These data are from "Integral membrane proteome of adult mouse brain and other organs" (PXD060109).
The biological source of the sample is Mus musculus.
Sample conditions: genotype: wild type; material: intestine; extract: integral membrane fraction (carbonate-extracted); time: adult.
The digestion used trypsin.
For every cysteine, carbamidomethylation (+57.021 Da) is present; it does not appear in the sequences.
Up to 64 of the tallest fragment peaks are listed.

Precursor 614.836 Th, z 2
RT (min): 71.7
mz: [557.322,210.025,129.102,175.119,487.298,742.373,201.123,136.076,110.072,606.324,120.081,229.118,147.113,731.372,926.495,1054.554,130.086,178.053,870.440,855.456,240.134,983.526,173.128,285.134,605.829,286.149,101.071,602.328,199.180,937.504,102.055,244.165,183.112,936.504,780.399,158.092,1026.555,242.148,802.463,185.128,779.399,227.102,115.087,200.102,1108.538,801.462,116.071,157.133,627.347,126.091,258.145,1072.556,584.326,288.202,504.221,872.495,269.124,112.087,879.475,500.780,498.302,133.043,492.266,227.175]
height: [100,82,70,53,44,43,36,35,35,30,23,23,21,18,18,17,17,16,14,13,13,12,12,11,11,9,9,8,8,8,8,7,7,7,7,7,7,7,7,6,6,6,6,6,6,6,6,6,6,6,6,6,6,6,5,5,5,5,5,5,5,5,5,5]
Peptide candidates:
* DLLREDLAQR (99%)
Theoretical neutral mass: 1227.6571 Da | Explained intensity: 53% | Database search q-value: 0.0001 | Protein match: Glutathione hydrolase 5 proenzyme (Ggt5, Q9Z2A9)
Fragment assignments:
101.071,imm. Q
102.055,imm. E
112.087,imm. R-NH3
157.133,internal-LA-CO
158.092,y1-NH3
175.119,y1
185.128,internal-LA
199.180,internal-LL-CO
200.102,internal-AQ
201.123,a2
227.175,internal-LL
229.118,b2
286.149,y2-NH3
487.298,y4
492.266,y8-NH3++
498.302,b4
500.780,y8++
557.322,y9++
602.328,y5
605.829,precursor-H2O++
606.324,precursor-NH3++
627.347,b5
731.372,y6
742.373,b6
855.456,b7
870.440,y7-NH3
926.495,b8
983.526,y8-NH3
1026.555,a9
1054.554,b9